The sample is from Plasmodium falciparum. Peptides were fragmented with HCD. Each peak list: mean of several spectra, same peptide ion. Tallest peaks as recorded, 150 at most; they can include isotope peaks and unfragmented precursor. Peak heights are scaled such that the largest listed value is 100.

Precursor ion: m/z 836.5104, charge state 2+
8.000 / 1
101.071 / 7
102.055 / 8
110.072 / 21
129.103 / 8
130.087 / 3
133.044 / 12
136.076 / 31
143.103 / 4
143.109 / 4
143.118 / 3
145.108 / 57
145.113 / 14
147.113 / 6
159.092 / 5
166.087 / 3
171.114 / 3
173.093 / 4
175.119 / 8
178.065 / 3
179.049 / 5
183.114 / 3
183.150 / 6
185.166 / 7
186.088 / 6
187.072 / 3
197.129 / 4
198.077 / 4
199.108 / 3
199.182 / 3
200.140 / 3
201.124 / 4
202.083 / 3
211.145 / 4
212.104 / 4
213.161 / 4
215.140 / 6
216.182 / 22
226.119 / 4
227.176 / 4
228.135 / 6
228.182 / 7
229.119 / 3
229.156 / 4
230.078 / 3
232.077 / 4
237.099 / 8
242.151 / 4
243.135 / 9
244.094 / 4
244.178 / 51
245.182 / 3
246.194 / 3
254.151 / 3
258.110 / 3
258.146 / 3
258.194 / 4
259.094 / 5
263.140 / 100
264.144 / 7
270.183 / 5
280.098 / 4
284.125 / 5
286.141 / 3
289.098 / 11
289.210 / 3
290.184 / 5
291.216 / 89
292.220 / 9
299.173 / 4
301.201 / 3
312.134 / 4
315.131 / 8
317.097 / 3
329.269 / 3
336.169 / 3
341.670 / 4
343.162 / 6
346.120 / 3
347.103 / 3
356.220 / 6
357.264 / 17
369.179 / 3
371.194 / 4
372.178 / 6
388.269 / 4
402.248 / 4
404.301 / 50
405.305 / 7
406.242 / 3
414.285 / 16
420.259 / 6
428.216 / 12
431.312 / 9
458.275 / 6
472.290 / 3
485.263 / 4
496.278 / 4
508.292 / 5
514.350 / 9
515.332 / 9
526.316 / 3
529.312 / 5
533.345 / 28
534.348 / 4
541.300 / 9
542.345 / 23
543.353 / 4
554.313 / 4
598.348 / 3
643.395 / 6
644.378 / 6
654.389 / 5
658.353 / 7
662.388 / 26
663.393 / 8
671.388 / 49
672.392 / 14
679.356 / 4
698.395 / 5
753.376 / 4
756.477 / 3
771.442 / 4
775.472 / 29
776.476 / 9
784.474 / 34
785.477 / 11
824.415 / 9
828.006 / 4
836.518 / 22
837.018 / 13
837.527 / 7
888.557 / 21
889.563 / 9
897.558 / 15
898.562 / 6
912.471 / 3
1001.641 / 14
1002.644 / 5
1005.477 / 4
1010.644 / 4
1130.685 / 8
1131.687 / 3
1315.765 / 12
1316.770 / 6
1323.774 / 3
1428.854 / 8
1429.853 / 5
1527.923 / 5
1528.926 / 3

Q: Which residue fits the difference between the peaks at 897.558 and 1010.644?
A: A residue mass of 113.084, that of leucine or isoleucine (L/I), matches the observed gap of 113.086.

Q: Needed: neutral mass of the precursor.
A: It comes to 1671.006 Da, via (m/z − 1.00728) × 2.

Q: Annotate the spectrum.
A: y1 291.216 | cleaved tag 145.108 | b1 244.178 | y2 404.301 | b5 671.388 | b6 784.474 | y5 775.472 | y3 533.345 | y4 662.388 | b4 542.345 | a1 216.182 | parent^2 836.518 | y6 888.557 | b2 357.264 | b3 414.285 | b7 897.558 | b5 isotope 672.392 | y7 1001.641 | parent^2 isotope 837.018 | int IGQE 428.216 | y10 1315.765 | b6 isotope 785.477 | y3-H2O 515.332 | a4 514.350 | y5 isotope 776.476 | y6 isotope 889.563 | y1 isotope 292.220 | int EI 243.135 | y8 1130.685 | y11 1428.854 | int GQE 315.131 | Imm-E 102.055 | y4 isotope 663.393 | Imm-Q 101.071 | parent^2 2nd isotope 837.527 | y2 isotope 405.305 | int EII 356.220 | y10 isotope 1316.770 | a5 643.395 | int IEE 372.178 | b7 isotope 898.562 | int GQ 186.088 | y4-H2O 644.378 | int EI-CO 215.140 | int EE 259.094 | y7 isotope 1002.644 | y11 isotope 1429.853 | int IGQ 299.173 | b8 1010.644 | b4 isotope 543.353 | int II 227.176 | parent-NH3^2 828.006 | int IIEE 485.263 | y3 isotope 534.348 | int QEI 371.194 | b1 isotope 245.182 | a6 756.477 | int QE 258.110 | int II-CO 199.182 | y8 isotope 1131.687 | int IG-CO 143.118 | int IG 171.114 | a2 329.269

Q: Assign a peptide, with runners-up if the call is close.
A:
  (+144.10)-VIGQEIIIEEIK(+144.10), 0.99

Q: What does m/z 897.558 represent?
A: m/z 897.558 is assigned as b7, that is, the first 7 residues (VIGQEII), charge 1+.

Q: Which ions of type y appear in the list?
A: y1, y2, y3, y4, y5, y6, y7, y8, y10 and y11.